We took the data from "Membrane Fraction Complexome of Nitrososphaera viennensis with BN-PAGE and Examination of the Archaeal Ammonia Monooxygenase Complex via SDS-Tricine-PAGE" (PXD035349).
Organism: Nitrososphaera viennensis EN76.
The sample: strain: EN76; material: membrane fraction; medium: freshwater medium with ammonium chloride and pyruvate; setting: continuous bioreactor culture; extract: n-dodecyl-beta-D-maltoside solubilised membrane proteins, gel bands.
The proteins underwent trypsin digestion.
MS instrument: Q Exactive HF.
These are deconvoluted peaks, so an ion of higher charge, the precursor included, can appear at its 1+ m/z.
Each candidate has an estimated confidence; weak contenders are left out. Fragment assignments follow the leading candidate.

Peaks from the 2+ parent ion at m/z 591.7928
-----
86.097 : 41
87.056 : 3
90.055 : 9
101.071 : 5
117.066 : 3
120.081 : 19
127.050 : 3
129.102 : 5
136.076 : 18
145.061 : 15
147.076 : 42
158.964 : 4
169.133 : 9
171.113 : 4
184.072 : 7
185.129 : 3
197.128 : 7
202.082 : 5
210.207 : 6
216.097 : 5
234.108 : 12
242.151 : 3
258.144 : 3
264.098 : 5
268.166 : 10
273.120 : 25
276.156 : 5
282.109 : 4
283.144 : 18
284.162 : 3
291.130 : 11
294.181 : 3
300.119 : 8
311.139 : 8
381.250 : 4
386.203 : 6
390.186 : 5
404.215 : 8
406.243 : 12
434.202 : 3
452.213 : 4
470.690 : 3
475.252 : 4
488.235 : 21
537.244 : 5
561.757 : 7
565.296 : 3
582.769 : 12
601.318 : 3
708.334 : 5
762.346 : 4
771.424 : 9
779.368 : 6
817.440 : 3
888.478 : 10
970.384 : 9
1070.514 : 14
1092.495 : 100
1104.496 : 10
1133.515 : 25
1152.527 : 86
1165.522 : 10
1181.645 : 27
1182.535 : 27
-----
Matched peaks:
- 90.055: y1 +A
- 147.076: y2 +G
- 234.108: y3 +S
- 291.130: y4 +G
- 404.215: y5 +L
- 475.252: y6 +A
- 311.139: b2 +FY
- 708.334: b6
- 779.368: b7 +A
- 216.097: y3-H2O
- 273.120: y4-H2O
- 386.203: y5-H2O
- 762.346: b7-NH3
- 283.144: a2
- 184.072: int GSG-H2O
- 202.082: int GSG
- 242.151: int ALG
- 258.144: int LGS
- 268.166: int PVA
- 284.162: int SPV
- 381.250: int PVAL
- 86.097: Imm-L/I
- 87.056: Imm-N
- 120.081: Imm-F
- 136.076: Imm-Y
Matches:
* FYNSPVALGSGA	very strong, 99%
Modifications: none
Explained intensity: 36%
Precursor neutral mass: 1181.571 Da
Cleavage: one end was not made by the enzyme
Stretches of unproven order: F1-Y2, N3-V6